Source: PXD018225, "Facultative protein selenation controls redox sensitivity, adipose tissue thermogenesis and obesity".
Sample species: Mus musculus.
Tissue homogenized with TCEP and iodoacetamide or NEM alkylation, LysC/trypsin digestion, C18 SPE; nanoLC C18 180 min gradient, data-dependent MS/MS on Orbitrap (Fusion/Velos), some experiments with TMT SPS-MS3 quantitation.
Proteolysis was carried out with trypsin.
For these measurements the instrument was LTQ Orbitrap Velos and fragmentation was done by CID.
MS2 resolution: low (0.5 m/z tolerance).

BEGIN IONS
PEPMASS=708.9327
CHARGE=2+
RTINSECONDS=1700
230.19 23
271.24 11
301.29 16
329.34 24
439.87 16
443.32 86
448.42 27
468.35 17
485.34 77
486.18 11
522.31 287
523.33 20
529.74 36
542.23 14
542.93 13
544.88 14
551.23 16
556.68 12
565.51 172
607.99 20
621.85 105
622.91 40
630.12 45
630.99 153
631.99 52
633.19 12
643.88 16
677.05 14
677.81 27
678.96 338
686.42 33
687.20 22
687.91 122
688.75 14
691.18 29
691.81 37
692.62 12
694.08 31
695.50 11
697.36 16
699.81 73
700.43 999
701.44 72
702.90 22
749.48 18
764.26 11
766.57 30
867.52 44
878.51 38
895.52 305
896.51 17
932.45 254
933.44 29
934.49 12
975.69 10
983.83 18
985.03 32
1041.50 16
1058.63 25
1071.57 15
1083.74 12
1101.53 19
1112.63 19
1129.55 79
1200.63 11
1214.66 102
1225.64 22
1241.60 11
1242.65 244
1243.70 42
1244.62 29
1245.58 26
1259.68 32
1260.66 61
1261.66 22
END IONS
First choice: (tmt)-VRPAIEYALR
Match confidence: secure
Next best: none found
PTMs: a TMT 6/10/11-plex tag on the N-terminus
Calculated mass: 1415.8452 Da
Intensity explained: 42%
Bonds covered: 7 of 9
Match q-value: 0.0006
Observed mass: 1415.851 Da
Order not shown by the fragments: P3-I5
What each peak is:
- y4, 522.31
- y8, 932.45
- b1, 329.34
- b2, 485.34
- b5, 766.57
- b6, 895.52
- b7, 1058.63
- b7²⁺, 529.74
- b8, 1129.55
- b9, 1242.65
- b9²⁺, 621.85
- b6-NH3, 878.51
- b9-NH3, 1225.64
- a6, 867.52
- a9, 1214.66
- b8²⁺ or b3-NH3, 565.51
- p-H2O²⁺, 699.81
- b2 13C, 486.18
- y4 13C, 523.33
- b6 13C, 896.51
- y8 13C, 933.44
- b9 13C, 1243.70